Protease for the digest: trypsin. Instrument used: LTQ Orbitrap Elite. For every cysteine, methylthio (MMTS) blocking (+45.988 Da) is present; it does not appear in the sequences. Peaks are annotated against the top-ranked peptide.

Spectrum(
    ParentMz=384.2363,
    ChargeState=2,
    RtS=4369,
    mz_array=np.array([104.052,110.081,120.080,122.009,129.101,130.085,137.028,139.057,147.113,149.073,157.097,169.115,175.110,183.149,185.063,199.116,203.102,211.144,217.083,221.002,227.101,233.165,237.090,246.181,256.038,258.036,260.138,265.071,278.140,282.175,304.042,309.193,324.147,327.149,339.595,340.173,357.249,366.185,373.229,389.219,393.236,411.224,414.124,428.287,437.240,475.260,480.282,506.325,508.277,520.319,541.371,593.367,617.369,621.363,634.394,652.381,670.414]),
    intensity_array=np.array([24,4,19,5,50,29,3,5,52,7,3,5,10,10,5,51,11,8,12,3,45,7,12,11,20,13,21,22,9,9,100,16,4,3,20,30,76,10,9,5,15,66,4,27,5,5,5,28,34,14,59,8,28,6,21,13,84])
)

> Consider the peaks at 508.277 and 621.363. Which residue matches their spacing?
Observed 113.086, residue mass 113.084, matched to leucine or isoleucine (L/I).

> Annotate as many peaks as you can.
147.113 -> y1 +K, 357.249 -> y3 +PI, 428.287 -> y4 +A, 541.371 -> y5 +L, 670.414 -> y6 +E, 227.101 -> b2 +PE, 411.224 -> b4 +LA, 508.277 -> b5 +P, 621.363 -> b6 +I, 129.101 -> y1-H2O, 130.085 -> y1-NH3, 480.282 -> a5, 593.367 -> a6, 183.149 -> internal-PI-CO, 211.144 -> internal-PI

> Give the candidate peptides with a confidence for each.
PELAPIK (confidence 99%)